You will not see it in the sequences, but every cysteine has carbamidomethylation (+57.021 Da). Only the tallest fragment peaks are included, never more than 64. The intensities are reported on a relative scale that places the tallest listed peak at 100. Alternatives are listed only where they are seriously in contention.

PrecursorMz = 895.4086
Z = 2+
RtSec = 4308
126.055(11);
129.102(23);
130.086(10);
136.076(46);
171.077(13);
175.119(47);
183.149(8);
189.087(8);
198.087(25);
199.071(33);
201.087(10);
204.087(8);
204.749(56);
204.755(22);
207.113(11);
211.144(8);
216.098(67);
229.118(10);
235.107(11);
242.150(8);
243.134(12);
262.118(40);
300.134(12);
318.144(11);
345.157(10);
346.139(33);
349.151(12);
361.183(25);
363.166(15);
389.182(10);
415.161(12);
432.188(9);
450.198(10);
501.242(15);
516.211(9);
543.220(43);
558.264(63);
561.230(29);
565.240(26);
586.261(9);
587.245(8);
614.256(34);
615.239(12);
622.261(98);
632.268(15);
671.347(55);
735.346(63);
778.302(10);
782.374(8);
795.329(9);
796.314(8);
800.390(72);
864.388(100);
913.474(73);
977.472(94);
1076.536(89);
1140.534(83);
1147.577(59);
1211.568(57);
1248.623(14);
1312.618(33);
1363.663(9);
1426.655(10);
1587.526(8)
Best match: ESFNTAYLELGGM(ox)GER (confidence 99%)
Formula: C76H116N20O28S
Precursor mass error: +2.1 ppm
Bond coverage: 11 of 15
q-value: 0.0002
Observed mass: 1788.803 Da
Order taken from the database: E1-F3, G12-M13, G14-E15
Assignments:
136.076,immonium Y
175.119,y1+
189.087,a2+
198.087,int NT-H2O
199.071,b2-H2O+
207.113,int SF-CO
216.098,int NT
235.107,int SF
243.134,int LE
262.118,int FN
345.157,int FNT-H2O
346.139,b3-H2O+
349.151,int SFN
361.183,y3+
363.166,int FNT
450.198,int SFNT
501.242,y5-CH4SO+
558.264,y6-CH4SO+
561.230,b5-H2O+
565.240,y5+
622.261,y6+
632.268,b6-H2O+
671.347,y7-CH4SO+
735.346,y7+
795.329,b7-H2O+
796.314,b7-NH3+
800.390,y8-CH4SO+
864.388,y8+
913.474,y9-CH4SO+
977.472,y9+
1076.536,y10-CH4SO+
1140.534,y10+
1147.577,y11-CH4SO+
1211.568,y11+
1248.623,y12-CH4SO+
1312.618,y12+
1426.655,y13+

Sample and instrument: Peptides were generated by digestion with trypsin. Tandem mass spectra were obtained on Q Exactive.